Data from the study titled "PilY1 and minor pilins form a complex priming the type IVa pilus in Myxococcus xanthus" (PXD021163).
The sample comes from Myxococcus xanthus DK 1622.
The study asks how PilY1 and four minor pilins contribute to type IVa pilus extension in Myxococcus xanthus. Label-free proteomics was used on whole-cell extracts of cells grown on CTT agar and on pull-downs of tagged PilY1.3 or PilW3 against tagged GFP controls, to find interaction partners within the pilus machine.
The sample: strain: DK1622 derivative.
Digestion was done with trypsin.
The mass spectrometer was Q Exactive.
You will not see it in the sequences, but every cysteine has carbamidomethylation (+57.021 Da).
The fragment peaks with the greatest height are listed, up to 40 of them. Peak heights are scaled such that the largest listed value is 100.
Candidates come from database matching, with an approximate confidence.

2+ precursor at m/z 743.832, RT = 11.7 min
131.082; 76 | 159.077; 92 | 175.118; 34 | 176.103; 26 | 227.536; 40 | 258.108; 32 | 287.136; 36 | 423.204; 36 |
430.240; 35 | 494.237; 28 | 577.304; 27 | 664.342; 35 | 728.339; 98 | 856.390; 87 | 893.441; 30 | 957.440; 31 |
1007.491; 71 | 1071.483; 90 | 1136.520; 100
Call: SAQENTQSFATM(ox)R
Match probability: 99%
Lower-ranked matches: -
Theoretical neutral mass: 1485.6518 Da
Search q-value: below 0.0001
Protein match: TIGR04551 family protein (MXAN_5931, Q1CZV5)
Organism: Myxococcus xanthus
Measured neutral mass: 1485.649 Da
Peak annotations: 131.082 (a2), 159.077 (b2), 175.118 (y1), 258.108 (int QE), 287.136 (b3), 423.204 (y3), 430.240 (y4-CH4SO), 494.237 (y4), 577.304 (y5-CH4SO), 664.342 (y6-CH4SO), 728.339 (y6), 856.390 (y7), 893.441 (y8-CH4SO), 957.440 (y8), 1007.491 (y9-CH4SO), 1071.483 (y9)